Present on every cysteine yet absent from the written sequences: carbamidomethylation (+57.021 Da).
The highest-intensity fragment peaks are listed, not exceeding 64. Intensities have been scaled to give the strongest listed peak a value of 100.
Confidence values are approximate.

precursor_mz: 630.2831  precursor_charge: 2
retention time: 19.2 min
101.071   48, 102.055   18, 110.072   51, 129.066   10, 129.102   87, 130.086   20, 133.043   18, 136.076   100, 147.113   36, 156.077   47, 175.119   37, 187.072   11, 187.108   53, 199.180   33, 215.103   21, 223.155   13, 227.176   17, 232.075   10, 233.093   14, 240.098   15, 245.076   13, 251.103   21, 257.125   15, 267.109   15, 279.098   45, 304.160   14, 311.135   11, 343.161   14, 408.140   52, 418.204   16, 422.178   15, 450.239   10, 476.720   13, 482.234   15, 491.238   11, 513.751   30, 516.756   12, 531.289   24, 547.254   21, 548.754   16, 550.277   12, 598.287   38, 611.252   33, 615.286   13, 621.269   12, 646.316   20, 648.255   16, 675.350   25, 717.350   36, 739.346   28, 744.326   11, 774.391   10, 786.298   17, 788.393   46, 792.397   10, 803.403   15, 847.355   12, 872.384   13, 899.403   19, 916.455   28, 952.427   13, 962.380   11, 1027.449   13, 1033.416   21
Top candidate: YDEIKGEM(ox)MK [0.65]; YDEIKGEMM(ox)K [0.35]
From protein: Elongation factor 1-alpha (QR46_4633, A0A132NMZ1)
Position in protein: 167-176
Species: Giardia duodenalis
Ion assignments for the first candidate: 102.055 -> imm. E | 129.102 -> y1-18 | 130.086 -> y1-17 | 136.076 -> imm. Y | 147.113 -> y1 | 251.103 -> a2 | 279.098 -> b2 | 408.140 -> b3 | 418.204 -> y7-17^2 | 482.234 -> y8-18^2 | 491.238 -> y8^2 | 516.756 -> y9-64^2 | 547.254 -> y5-64 | 548.754 -> y9^2 | 598.287 -> prec-64^2 | 611.252 -> y5 | 675.350 -> y6-64 | 739.346 -> y6

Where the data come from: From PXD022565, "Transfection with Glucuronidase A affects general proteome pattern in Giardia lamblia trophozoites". Species sampled: Giardia duodenalis assemblage B. The protease here was trypsin. Acquisition details: instrument Q Exactive HF, fragmentation HCD.